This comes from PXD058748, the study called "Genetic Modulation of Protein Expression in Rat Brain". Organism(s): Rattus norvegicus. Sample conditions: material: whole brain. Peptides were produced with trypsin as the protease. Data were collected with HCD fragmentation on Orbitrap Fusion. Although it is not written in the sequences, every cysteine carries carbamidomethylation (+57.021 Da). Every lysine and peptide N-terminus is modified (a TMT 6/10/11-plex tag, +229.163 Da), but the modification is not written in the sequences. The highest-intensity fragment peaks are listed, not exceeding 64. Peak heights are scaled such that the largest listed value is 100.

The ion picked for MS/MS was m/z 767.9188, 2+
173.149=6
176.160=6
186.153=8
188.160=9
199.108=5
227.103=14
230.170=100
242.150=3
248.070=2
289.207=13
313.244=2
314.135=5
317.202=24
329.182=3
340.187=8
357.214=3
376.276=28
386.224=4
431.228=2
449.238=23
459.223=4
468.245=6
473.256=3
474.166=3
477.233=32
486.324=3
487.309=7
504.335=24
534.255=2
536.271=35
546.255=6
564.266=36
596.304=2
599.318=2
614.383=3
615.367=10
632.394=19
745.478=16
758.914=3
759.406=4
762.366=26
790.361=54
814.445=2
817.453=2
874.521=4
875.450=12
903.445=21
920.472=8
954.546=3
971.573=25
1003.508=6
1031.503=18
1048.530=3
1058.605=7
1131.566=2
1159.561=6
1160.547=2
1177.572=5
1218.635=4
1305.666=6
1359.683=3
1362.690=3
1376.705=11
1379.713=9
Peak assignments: 376.276 y_1 +K; 504.335 y_2 +Q; 632.394 y_3 +Q; 745.478 y_4 +L; 874.521 y_5 +E; 971.573 y_6 +P; 1058.605 y_7 +S; 1218.635 y_8 +C; 317.202 b_1 +S; 477.233 b_2 +C; 564.266 b_3 +S; 790.361 b_5 +PE; 903.445 b_6 +L; 1031.503 b_7 +Q; 1159.561 b_8 +Q; 486.324 y_2-H2O; 487.309 y_2-NH3; 614.383 y_3-H2O; 615.367 y_3-NH3; 954.546 y_6-NH3; 459.223 b_2-H2O; 546.255 b_3-H2O; 289.207 a_1; 449.238 a_2; 536.271 a_3; 762.366 a_5; 875.450 a_6; 1003.508 a_7; 1131.566 a_8; 758.914 p-H2O++; 759.406 p-NH3++; 199.108 internal PE-CO; 227.103 internal PE; 242.150 internal LQ; 248.070 internal CS; 314.135 internal SPE; 340.187 internal PEL; 468.245 internal PELQ; 474.166 internal CSPE; 596.304 internal PELQQ; 230.170 cleaved tag
Ranked matches:
* SCSPELQQK (very strong)
Mods: only the fixed ones
Error: +0.2 ppm
Intensity explained: 86%
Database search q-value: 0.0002
Observed mass: 1533.823 Da
Order taken from the database: none